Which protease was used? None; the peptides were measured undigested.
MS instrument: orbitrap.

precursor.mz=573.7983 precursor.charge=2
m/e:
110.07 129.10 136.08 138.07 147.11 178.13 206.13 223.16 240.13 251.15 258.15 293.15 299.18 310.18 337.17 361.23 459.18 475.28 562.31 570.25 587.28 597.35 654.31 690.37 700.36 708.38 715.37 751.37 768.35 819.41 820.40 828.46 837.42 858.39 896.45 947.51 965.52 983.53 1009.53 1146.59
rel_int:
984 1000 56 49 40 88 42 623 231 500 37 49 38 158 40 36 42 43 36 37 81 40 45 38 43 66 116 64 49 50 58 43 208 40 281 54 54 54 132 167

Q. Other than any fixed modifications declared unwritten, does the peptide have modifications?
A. None.

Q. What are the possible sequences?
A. HLKNSQEKY
Match confidence: 0.99

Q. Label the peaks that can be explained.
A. 110.07 is H immonium, 136.08 is Y immonium, 223.16 is a2, 240.13 is internal-EK-H2O, 251.15 is b2, 258.15 is internal-EK, 293.15 is y2-NH3, 310.18 is y2, 361.23 is b3-H2O, 459.18 is internal-NSQE, 475.28 is b4-H2O, 562.31 is b5-H2O, 654.31 is y5, 690.37 is b6-H2O, 708.38 is b6, 768.35 is y6, 819.41 is b7-H2O, 820.40 is b7-NH3, 837.42 is b7, 896.45 is y7, 947.51 is b8-H2O, 965.52 is b8, 1009.53 is y8, 1146.59 is prec